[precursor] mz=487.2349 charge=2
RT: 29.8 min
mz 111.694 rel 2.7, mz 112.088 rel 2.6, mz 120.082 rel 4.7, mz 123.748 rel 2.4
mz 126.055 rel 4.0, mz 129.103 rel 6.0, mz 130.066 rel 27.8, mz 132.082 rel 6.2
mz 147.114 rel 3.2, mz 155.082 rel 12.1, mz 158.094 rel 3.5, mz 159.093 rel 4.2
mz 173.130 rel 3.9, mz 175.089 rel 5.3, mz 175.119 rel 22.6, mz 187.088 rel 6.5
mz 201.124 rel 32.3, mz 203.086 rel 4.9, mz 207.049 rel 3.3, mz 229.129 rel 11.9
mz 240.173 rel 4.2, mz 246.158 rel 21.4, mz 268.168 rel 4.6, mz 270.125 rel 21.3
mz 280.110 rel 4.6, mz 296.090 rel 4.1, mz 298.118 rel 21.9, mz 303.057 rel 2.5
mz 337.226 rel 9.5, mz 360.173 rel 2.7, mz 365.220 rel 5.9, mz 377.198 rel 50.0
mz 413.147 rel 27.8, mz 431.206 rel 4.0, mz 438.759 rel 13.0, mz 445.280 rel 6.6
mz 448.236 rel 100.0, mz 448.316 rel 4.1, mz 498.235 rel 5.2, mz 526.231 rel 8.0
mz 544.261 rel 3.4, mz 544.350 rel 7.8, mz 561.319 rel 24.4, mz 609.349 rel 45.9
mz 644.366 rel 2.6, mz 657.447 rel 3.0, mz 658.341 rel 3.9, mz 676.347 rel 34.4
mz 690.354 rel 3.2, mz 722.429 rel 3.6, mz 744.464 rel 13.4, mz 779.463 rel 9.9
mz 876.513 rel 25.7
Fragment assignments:
- 112.088: Imm-R-NH3
- 158.094: y1-NH3
- 159.093: Imm-W
- 175.089: internal AM-CO
- 175.119: y1
- 203.086: internal AM
- 229.129: y2-NH3
- 246.158: y2
- 270.125: a2
- 280.110: b2-H2O
- 298.118: b2
- 360.173: y3-NH3
- 377.198: y3
- 413.147: b3
- 431.206: y4-NH3
- 448.236: y4
- 498.235: a4
- 526.231: b4
- 561.319: y5
- 658.341: y6-H2O
- 676.347: y6
Peptide: [-18.0106]-EWDLAMAR
Conf.: moderate

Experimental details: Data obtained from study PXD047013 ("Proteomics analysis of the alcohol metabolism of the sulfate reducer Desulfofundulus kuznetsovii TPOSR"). Biological source: Desulfofundulus sp. TPOSR. Conditions of this sample: strain: TPOSR (DSM 110707); genome: GCF_011393055.1; material: cells; treatment: lactate (20 mM) as electron donor; time: mid-exponential phase. Proteolysis was carried out with trypsin. Acquisition details: instrument Orbitrap Exploris 480, fragmentation HCD.